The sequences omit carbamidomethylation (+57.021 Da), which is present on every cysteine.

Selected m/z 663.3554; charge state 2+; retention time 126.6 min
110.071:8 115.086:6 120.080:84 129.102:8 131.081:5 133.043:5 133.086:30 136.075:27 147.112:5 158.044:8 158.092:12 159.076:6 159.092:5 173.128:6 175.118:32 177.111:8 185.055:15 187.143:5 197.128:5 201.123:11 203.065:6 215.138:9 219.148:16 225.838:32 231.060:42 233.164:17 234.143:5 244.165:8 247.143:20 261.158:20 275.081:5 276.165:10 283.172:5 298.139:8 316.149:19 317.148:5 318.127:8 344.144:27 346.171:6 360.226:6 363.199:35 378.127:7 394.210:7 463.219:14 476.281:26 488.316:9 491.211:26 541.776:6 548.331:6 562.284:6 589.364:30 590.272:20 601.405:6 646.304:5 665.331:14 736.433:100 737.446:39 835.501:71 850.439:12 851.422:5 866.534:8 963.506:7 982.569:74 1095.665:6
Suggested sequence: N[Deamidated]DIFVFLLSTR (very strong, 98%)
Cleavages seen: 9 of 10 | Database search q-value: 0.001 | Organism: Homo sapiens | Order taken from the database: N1-D2
Fragment ions:
110.071 8 none
115.086 6 none
120.080 84 imm F
129.102 8 none
131.081 5 none
133.043 5 none
133.086 30 none
136.075 27 none
147.112 5 none
158.044 8 none
158.092 12 y1-NH3
159.076 6 none
159.092 5 none
173.128 6 internal LS-CO
175.118 32 y1
177.111 8 none
185.055 15 none
187.143 5 none
197.128 5 none
201.123 11 internal LS
203.065 6 a2
215.138 9 none
219.148 16 internal FV-CO
225.838 32 none
231.060 42 b2
233.164 17 internal IF-CO
234.143 5 none
244.165 8 none
247.143 20 internal FV
261.158 20 internal IF
275.081 5 none
276.165 10 y2
283.172 5 none
298.139 8 none
316.149 19 a3
317.148 5 none
318.127 8 none
344.144 27 b3
346.171 6 y3-NH3
360.226 6 internal IFV
363.199 35 y3
378.127 7 none
394.210 7 internal FVF
463.219 14 a4
476.281 26 y4
488.316 9 none
491.211 26 b4
541.776 6 none
548.331 6 y9++
562.284 6 none
589.364 30 y5
590.272 20 none
601.405 6 none
646.304 5 none
665.331 14 none
736.433 100 y6
737.446 39 none
835.501 71 y7
850.439 12 b7
851.422 5 none
866.534 8 none
963.506 7 none
982.569 74 y8
1095.665 6 none

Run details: Sample source (organism): Homo sapiens. PBAF (expressed in Expi293F cells) mixed 1:1 with acetylated nucleosome plus ADP-BeF3, cross-linked with DSS, acetone precipitated, reduced, alkylated, trypsin digested, C18 desalted; EASY-nLC, Q Exactive DDA, pLink2 analysis. Conditions of this sample: strain: Expi293F; material: purified recombinant PBAF complex bound to acetylated nucleosome; treatment: DSS cross-linking with ADP-BeF3. Proteins were cut into peptides with trypsin. The instrument in this experiment was Q Exactive; ions were fragmented by HCD.